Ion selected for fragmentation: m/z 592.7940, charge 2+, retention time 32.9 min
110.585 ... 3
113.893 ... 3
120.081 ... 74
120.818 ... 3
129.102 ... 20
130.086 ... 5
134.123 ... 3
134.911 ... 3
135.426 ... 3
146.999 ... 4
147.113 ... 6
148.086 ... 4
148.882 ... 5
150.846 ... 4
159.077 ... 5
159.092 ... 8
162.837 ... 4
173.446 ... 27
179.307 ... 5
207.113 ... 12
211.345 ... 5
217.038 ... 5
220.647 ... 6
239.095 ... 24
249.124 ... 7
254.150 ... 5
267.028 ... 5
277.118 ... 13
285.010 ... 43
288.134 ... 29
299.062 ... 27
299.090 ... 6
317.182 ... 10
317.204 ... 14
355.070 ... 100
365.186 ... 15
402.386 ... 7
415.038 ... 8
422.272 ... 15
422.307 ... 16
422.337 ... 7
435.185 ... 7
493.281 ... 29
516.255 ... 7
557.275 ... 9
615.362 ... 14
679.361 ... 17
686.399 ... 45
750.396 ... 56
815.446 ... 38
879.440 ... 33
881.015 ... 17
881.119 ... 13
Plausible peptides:
  ASFEAWKAM(+15.99)K	99%
Mods: oxidation on M9
Error: +3.3 ppm
Matched intensity: 48%
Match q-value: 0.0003
Protein: Microtubule-associated protein 9 (MAP9, Q49MG5)
Protein positions: 471-480
Organism: Homo sapiens
Neutral mass: 1183.573 Da
Order not fixed by the main ion series: A8-M9
Fragment ions: imm. F at 120.08; y(6) at 750.40; y(6)-CH4SO at 686.40; y(7)-CH4SO at 815.45; y(7) at 879.44; b(3)-H2O at 288.13; y(4) at 493.28; y(1)-H2O at 129.10; y(5) at 679.36; y(3) at 365.19; y(5)-CH4SO at 615.36; y(9)²⁺ at 557.28; imm. W at 159.09; b(4) at 435.19; y(1) at 147.11; y(1)-NH3 at 130.09; b(2) at 159.08

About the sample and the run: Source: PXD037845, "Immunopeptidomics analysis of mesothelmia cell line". The biological material was derived from Homo sapiens. The analysis was done without digesting the sample with a protease. Instrument = Orbitrap Fusion.